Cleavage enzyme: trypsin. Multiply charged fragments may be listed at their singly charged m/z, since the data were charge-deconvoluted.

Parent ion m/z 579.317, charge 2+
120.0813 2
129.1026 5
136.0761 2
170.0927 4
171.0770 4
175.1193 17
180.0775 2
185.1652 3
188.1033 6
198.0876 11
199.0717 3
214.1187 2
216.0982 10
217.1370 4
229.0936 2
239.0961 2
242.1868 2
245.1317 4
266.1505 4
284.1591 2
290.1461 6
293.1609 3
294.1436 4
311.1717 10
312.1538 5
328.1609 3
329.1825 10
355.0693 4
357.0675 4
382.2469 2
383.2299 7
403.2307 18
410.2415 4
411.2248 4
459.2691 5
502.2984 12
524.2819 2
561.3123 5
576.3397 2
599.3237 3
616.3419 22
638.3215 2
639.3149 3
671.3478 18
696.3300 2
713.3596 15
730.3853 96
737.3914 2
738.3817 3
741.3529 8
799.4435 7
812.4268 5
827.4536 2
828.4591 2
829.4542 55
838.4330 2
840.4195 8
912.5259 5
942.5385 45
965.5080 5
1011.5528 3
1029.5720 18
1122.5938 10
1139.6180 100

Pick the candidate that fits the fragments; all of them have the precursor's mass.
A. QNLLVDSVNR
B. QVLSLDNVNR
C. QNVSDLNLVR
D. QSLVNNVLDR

Answer: D (QSLVNNVLDR).

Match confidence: very strong, 99%
Fragment assignments: y1 +R (175.1193); y2 +D (290.1461); y3 +L (403.2307); y4 +V (502.2984); y5 +N (616.3419); y6 +N (730.3853); y7 +V (829.4542); y8 +L (942.5385); y9 +S (1029.5720); b2 +QS (216.0982); b3 +L (329.1825); y6-17 (713.3596); y7-17 (812.4268); y9-18 (1011.5528); b2-18 (198.0876); b2-17 (199.0717); b3-18 (311.1717); b3-17 (312.1538); b4-18 (410.2415); b4-17 (411.2248); b5-18 (524.2819); b6-18 (638.3215); b6-17 (639.3149); b7-18 (737.3914); b7-17 (738.3817); b9-18 (965.5080); a2 (188.1033); VN internal (214.1187); NN internal (229.0936); VNN internal (328.1609)